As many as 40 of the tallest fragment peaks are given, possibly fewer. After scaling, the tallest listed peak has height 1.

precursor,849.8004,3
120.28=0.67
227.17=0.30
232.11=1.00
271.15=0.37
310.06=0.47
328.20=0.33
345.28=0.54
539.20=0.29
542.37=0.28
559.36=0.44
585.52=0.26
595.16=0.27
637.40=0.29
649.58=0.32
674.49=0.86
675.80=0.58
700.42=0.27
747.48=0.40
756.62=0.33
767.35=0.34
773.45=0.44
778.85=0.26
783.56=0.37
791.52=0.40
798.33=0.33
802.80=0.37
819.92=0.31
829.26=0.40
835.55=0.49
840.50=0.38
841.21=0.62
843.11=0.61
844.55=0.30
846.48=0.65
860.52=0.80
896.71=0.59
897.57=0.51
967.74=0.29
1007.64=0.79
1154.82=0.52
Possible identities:
- AAQLGGATLIAPETVFFSVDTILGR (very high, 99%)
Calculated mass: 2546.3744 Da | Mass error: +1.9 ppm | Explained intensity: 48% | Bonds covered: 12 of 24 | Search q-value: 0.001 | From protein: Bifunctional protein GlmU (glmU, B7KP49) | Protein positions: 255-279 | Organism: Methylorubrum extorquens | Precursor neutral mass: 2546.379 Da | Residues the ladder does not order: A1-Q3, L4-L9, P12-V15, T21-I22, G24-R25
Annotation:
| m/z | ion |
|---|---|
| 232.11 | y2 +GR |
| 345.28 | y3 +L |
| 559.36 | y5 +TI |
| 674.49 | y6 +D |
| 773.45 | y7 +V |
| 860.52 | y8 +S |
| 1007.64 | y9 +F |
| 1154.82 | y10 +F |
| 271.15 | b3 +AAQ |
| 783.56 | b9 |
| 896.71 | b10 +I |
| 967.74 | b11 +A |
| 844.55 | b17^2+ |
| 542.37 | y5-NH3 |
| 835.55 | b17-H2O^2+ |
| 120.28 | imm(F) |

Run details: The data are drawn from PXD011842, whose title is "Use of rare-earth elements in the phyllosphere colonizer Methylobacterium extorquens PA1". Biological source: Methylorubrum extorquens PA1. Sample conditions: strain: PA1; material: bacterial cells. Proteolysis was carried out with trypsin. Fragment spectra were generated by HCD and measured on Orbitrap Fusion. Fragment tolerance: 0.5 m/z.